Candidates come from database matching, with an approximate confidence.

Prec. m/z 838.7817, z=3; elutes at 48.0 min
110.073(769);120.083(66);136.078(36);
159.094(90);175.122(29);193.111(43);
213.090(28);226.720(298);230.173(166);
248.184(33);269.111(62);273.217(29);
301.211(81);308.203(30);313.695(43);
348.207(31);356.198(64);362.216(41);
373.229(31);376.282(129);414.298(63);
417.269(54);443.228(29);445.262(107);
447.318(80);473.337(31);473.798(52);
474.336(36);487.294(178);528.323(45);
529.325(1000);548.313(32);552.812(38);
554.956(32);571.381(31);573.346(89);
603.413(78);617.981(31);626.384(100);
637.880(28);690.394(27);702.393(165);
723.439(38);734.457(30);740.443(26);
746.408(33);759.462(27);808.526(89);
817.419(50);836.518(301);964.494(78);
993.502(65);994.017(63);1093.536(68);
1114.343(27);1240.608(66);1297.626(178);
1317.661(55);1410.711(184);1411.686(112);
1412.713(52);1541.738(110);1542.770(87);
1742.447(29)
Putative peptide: [TMT6plex]-AIDPPLHMLGFEFDELSPTR (very strong, 99%)
Modified residues: a TMT 6/10/11-plex tag on the N-terminus
Elemental formula: C112[13C]4H177N26[15N]O33S
Calculated mass: 2513.2827 Da
Intensity explained: 72%
Bond coverage: 17 of 19
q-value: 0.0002
Precursor neutral mass: 2513.323 Da
Marked peaks:
- imm H, 110.07
- imm F, 120.08
- y1, 175.12
- DP internal, 213.09
- tag ion, 230.17
- HM internal, 269.11
- a1, 273.22
- b1, 301.21
- PPL internal, 308.20
- PLH internal, 348.21
- y3-NH3, 356.20
- y3, 373.23
- b2, 414.30
- y4-NH3, 443.23
- PPLH internal, 445.26
- b7++, 487.29
- b3, 529.33
- b8++, 552.81
- y5, 573.35
- b4, 626.38
- b10++, 637.88
- y6, 702.39
- b5, 723.44
- a6, 808.53
- y7, 817.42
- b6, 836.52
- y8, 964.49
- y17++, 993.50
- y17++ M+1, 994.02
- y9, 1093.54
- y10, 1240.61
- y11, 1297.63
- y12, 1410.71
- y13, 1541.74

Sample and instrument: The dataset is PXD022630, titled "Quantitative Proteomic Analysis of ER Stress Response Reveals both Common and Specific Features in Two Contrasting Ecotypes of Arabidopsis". Taxon: Arabidopsis thaliana. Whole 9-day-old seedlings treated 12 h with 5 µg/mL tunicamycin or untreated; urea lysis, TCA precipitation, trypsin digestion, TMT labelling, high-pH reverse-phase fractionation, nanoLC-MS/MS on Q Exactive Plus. Recorded for this sample: material: whole seedlings. Proteolysis was carried out with trypsin. The experiment used HCD for fragmentation.